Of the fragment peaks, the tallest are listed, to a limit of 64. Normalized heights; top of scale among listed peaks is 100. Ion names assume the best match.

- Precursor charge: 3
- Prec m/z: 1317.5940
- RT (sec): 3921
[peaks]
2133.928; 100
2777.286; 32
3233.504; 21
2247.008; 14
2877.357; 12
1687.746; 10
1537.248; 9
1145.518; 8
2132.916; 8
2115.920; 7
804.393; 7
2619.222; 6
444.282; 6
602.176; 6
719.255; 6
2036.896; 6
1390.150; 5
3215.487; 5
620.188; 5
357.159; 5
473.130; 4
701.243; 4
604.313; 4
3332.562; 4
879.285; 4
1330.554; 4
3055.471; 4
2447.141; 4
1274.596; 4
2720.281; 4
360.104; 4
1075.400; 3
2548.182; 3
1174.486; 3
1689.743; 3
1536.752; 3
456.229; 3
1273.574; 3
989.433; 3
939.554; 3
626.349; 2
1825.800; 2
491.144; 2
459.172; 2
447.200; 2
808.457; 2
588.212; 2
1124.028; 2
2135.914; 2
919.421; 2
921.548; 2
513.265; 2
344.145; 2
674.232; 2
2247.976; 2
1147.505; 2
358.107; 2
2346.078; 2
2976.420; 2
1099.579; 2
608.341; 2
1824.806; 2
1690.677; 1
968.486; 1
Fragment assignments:
  444.282 y4
  604.313 y5 +C[+57.0215]
  804.393 y7 +AE
  919.421 y8 +D
  1145.518 y10 +PE
  1273.574 y12 +GA
  1687.746 y16
  1824.806 y17 +H
  2036.896 y19 +PD
  2133.928 y20 +P
  2247.008 y21 +L
  2346.078 y22 +V
  2447.141 y23 +T
  2548.182 y24 +T
  1274.596 y24 2+
  2619.222 y25 +A
  2720.281 y26 +T
  2777.286 y27 +G
  1536.752 y30 2+ +PVV
  491.144 b4
  620.188 b5 +E
  719.255 b6 +V
  879.285 b7 +C[+57.0215]
  1075.400 b9 +PV
  1174.486 b10 +V
  2115.920 y20-H2O
  3055.471 y30-NH3
  3215.487 y31-NH3
  358.107 b3-H2O
  473.130 b4-H2O
  602.176 b5-H2O
  701.243 b6-H2O
  344.145 internal DEV
  357.159 internal VC[+57.0215]P
  360.104 internal DDE
  447.200 internal PPDH
  456.229 internal VC[+57.0215]PV
  459.172 internal DDEV
  1537.248 y30 2+ iso1
  1825.800 y17 iso1
Peptide call: EMDDEVC[+57.0215]PVVGTATTVLPPDHPSTEGAPEDAEC[+57.0215]PVTK (confident)
Molecular formula: C165H260N42O64S3
Matched intensity: 77%
Bond coverage: 22 of 36
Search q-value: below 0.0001
Protein: Uncharacterized protein (SMACR_03617, A0A8S8ZZ68)
Protein positions: 87-123
Organism: Sordaria macrospora

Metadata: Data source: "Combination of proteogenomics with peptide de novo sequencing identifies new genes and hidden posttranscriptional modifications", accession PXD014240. Source organism: Sordaria macrospora. Proteogenomics study refining the genome annotation of the model fungus Sordaria macrospora by combining database searches, six-frame translation and de novo peptide sequencing. Wild-type mycelium was grown in different media (BMM, CM, SWG) and for different times (2 to 7 days) to cover developmental and physiological states, including detection of A-to-I RNA editing events. Conditions of this sample: strain: R19027 (wild type); genotype: wild type; genome: PRJNA391581; material: mycelium; time: 7 days; medium: BMM liquid medium; method: trypsin digestion, pH 8. The digesting enzyme was trypsin.